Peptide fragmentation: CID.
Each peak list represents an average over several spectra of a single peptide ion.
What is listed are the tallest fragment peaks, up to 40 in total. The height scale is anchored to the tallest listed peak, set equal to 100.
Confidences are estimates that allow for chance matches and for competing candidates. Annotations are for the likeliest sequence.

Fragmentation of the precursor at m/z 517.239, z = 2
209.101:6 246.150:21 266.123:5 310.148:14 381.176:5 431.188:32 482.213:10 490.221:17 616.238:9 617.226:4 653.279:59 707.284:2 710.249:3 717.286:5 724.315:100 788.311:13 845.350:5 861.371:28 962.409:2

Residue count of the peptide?
The peptide has 9 residues.

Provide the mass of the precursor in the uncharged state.
1032.463 Da, which is the difference m/z − 1.00728 multiplied by 2.

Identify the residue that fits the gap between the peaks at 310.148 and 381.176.
The residue mass of alanine (A) is 71.037, which matches the gap of 71.028.

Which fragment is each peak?
246.150: y2 | 490.221: y4 | 653.279: y5 | 724.315: y6 | 861.371: y7 | 431.188: y7++ | 962.409: y8 | 310.148: b3 | 381.176: b4 | 788.311: b7 | 707.284: y6-NH3 | 209.101: internal-HA

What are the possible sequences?
ATHAYEDAR
ID confidence: high

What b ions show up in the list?
b3, b4 and b7.